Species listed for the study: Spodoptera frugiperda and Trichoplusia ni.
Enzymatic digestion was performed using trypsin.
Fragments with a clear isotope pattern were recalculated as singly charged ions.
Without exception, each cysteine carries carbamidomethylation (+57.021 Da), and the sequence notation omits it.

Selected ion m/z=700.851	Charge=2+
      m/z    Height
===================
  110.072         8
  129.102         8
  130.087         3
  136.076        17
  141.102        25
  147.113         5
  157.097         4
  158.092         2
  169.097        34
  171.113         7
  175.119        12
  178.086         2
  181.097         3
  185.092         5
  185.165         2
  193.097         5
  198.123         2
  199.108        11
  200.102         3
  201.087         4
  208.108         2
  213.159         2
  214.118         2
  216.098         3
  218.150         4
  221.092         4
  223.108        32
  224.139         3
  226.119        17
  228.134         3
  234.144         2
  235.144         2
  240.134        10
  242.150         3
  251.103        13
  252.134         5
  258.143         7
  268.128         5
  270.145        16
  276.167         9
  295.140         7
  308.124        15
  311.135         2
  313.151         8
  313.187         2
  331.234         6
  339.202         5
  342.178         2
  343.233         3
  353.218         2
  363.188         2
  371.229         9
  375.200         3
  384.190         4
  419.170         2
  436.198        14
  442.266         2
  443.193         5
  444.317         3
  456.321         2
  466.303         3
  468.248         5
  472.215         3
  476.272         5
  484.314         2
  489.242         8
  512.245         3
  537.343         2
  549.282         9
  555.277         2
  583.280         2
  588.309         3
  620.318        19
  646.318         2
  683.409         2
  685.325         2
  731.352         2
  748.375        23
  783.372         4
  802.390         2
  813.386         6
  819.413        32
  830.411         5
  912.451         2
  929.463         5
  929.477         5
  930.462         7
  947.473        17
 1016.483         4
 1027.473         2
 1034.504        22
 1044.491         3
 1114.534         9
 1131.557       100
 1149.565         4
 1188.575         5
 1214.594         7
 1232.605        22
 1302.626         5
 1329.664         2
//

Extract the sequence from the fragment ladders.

Precursor record: m/z 700.851 | charge 2+ | neutral mass 1399.687 Da.

The y-ion series, read from the C-terminus, with a start of 19.018 (water plus a proton):
y1 175.119: +156.101 = R
y2 276.167: +101.048 = T
y3 436.198: +160.031 = C(+57.02)
y4 549.282: +113.084 = L/I
y5 620.318: +71.036 = A
y6 748.375: +128.057 = Q
y7 819.413: +71.038 = A
y8 947.473: +128.060 = Q
y9 1034.504: +87.031 = S
y10 1131.557: +97.053 = P
y11 1232.605: +101.048 = T
y12 1329.664: +97.059 = P
Step from the final y ion to the whole peptide (MH+): 71.03 = A

b-ion ladder, read starting at the N-terminus, from a single proton (1.007):
b2 169.097: +168.090 = a gap (could be A + P, in either order)
b3 270.145: +101.048 = T

The matching sequence is APTPSQAQAICTR, which has a calculated mass of 1399.688 Da. These steps cannot tell L from I.

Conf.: 0.99
Marked peaks:
a2	141.102
int. PS-CO	157.097
y1-NH3	158.092
b2	169.097
int. PT-CO	171.113
y1	175.119
int. PT-H2O	181.097
int. PS	185.092
int. PT	199.108
int. QA	200.102
int. SQ	216.098
a3	242.150
b3-H2O	252.134
b3	270.145
y2	276.167
int. PSQ-H2O	295.140
int. PSQ	313.151
int. QAI	313.187
int. PSQA	384.190
y3-NH3	419.170
y3	436.198
int. PSQAQ	512.245
y4	549.282
int. PSQAQA	583.280
y5	620.318
y6-NH3	731.352
y6	748.375
y7-NH3	802.390
y7	819.413
y8-H2O	929.463
y8	947.473
y9	1034.504
y10-NH3	1114.534
y10	1131.557
y11-H2O	1214.594
y11	1232.605
y12	1329.664